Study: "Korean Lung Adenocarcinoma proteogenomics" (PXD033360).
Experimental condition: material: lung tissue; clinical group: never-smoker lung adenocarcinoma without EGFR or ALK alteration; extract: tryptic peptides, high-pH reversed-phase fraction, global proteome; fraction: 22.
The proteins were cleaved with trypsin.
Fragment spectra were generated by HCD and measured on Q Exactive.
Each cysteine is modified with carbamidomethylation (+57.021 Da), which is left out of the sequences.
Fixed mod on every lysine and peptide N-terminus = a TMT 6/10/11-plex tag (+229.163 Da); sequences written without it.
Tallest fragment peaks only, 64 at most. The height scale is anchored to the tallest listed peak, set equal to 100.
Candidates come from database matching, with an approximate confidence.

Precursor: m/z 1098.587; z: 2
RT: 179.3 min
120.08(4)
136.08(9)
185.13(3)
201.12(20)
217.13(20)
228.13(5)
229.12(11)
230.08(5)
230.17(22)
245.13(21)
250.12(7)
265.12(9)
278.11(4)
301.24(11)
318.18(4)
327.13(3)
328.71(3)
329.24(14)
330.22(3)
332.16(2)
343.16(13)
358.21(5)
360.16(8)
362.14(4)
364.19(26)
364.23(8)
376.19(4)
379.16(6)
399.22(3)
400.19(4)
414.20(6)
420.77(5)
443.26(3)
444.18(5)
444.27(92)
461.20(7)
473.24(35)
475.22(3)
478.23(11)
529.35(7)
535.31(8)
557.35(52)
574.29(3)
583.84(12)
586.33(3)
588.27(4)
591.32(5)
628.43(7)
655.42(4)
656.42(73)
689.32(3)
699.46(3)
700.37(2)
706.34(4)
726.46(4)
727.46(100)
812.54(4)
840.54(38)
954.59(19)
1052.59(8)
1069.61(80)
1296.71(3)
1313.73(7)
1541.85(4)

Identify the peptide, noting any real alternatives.
VDIVAINDPFIDLNYM[Oxidation]V (fairly confident)

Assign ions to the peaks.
[(329.24, "b1+"), (444.27, "b2+"), (557.35, "b3+"), (656.42, "b4+"), (727.46, "b5+"), (840.54, "b6+"), (954.59, "b7+"), (1069.61, "b8+"), (1313.73, "b10+"), (1541.85, "b12+"), (201.12, "y2-CH4SO+"), (364.19, "y3-CH4SO+"), (478.23, "y4-CH4SO+"), (591.32, "y5-CH4SO+"), (706.34, "y6-CH4SO+"), (1052.59, "b8-NH3+"), (1296.71, "b10-NH3+"), (301.24, "a1+"), (529.35, "a3+"), (628.43, "a4+"), (699.46, "a5+"), (812.54, "a6+"), (185.13, "AI internal"), (217.13, "PF-CO internal"), (228.13, "IN internal"), (229.12, "DI internal"), (230.08, "ND internal"), (245.13, "PF internal"), (250.12, "NY-CO internal"), (278.11, "NY internal"), (327.13, "NDP internal"), (343.16, "IND internal"), (358.21, "PFI internal"), (360.16, "DPF internal"), (376.19, "FID internal"), (399.22, "DIVA internal"), (414.20, "AIND internal"), (473.24, "DPFI internal"), (586.33, "PFIDL internal"), (120.08, "Imm-F"), (136.08, "Imm-Y"), (230.17, "cleaved tag")]

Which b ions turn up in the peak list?
b1, b2, b3, b4, b5, b6, b7, b8, b10 and b12.

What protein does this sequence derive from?
Glyceraldehyde-3-phosphate dehydrogenase (GAPDH, P04406), residues 28 to 44.

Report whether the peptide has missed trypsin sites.
No.